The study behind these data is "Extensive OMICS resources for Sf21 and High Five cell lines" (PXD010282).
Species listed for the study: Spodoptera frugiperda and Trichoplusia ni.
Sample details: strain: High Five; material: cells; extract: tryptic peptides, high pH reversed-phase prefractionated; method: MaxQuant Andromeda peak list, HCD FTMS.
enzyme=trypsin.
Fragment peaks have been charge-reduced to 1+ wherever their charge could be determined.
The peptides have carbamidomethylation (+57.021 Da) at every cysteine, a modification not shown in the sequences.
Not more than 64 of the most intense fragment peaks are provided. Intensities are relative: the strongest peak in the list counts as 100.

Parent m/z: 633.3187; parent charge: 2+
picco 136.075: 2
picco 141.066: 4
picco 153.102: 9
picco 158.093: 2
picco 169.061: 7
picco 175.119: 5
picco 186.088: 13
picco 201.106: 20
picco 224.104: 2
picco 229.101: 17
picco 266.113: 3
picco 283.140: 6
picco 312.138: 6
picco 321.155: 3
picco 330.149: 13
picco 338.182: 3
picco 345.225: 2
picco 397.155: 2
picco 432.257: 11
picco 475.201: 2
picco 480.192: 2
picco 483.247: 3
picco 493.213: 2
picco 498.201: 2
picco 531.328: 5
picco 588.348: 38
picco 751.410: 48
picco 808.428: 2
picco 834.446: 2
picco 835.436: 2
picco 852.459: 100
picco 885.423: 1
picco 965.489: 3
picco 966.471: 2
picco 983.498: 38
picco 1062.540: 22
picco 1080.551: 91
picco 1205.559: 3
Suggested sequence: ANPMTYGVSGLR
Confidence in the match: 99%
Other possibilities: none
Modifications: none | Theoretical neutral mass: 1264.6234 Da | Mass error: -0.4 ppm | Explained intensity: 94% | Bond coverage: 9 of 11 | Protein match: V-type proton ATPase subunit S1 (LOC113505484, A0A7E5WTY8) | Location: 208-219 | Organism: Trichoplusia ni | Residues the ladder does not order: A1-N2, G10-L11
Peak annotations:
picco 136.075: 2 = Imm-Y
picco 141.066: 4 = unassigned
picco 153.102: 9 = unassigned
picco 158.093: 2 = a2
picco 169.061: 7 = b2-NH3
picco 175.119: 5 = y1
picco 186.088: 13 = b2
picco 201.106: 20 = PM-CO internal
picco 224.104: 2 = unassigned
picco 229.101: 17 = PM internal
picco 266.113: 3 = b3-NH3
picco 283.140: 6 = b3
picco 312.138: 6 = PMT-H2O internal
picco 321.155: 3 = unassigned
picco 330.149: 13 = PMT internal
picco 338.182: 3 = unassigned
picco 345.225: 2 = y3
picco 397.155: 2 = b4-NH3
picco 432.257: 11 = y4
picco 475.201: 2 = unassigned
picco 480.192: 2 = unassigned
picco 483.247: 3 = y9-H2O²⁺
picco 493.213: 2 = PMTY internal
picco 498.201: 2 = b5-NH3
picco 531.328: 5 = y5
picco 588.348: 38 = y6
picco 751.410: 48 = y7
picco 808.428: 2 = unassigned
picco 834.446: 2 = y8-H2O
picco 835.436: 2 = y8-NH3
picco 852.459: 100 = y8
picco 885.423: 1 = unassigned
picco 965.489: 3 = y9-H2O
picco 966.471: 2 = y9-NH3
picco 983.498: 38 = y9
picco 1062.540: 22 = y10-H2O
picco 1080.551: 91 = y10
picco 1205.559: 3 = unassigned